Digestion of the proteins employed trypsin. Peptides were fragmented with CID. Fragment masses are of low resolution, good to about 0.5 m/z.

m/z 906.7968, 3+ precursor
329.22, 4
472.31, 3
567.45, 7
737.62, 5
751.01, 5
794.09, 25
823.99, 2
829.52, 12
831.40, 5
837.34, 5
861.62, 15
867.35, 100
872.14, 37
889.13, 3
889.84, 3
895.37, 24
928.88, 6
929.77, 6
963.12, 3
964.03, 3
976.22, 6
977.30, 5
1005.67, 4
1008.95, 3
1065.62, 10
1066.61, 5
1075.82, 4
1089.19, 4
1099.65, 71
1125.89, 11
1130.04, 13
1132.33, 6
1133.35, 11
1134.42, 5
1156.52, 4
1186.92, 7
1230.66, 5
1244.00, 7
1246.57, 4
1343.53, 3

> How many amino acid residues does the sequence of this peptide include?
21 amino acid residues.

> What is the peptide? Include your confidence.
(+229.16)-LEGGK(+229.16)GDQDDLGVNC(+57.02)LQNNLT (99%)

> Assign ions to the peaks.
794.09 b11(2+), 872.14 b13(2+), 928.88 b14(2+), 976.22 y8, 977.30 y8 isotope, 1008.95 b15(2+), 1065.62 b16(2+), 1130.04 b17(2+), 1132.33 y10, 1343.53 y12-NH3

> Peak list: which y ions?
y8 and y10.

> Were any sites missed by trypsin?
The missed-cleavage count is 1, with no cut after K5.

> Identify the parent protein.
Chondroitin sulfate proteoglycan 5 (Cspg5, Q71M36), residues 546 to 566.

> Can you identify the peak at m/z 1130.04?
The ion at m/z 1130.04 is b17(2+), corresponding to the first 17 residues (LEGGKGDQDDLGVNCLQ), charge 2+.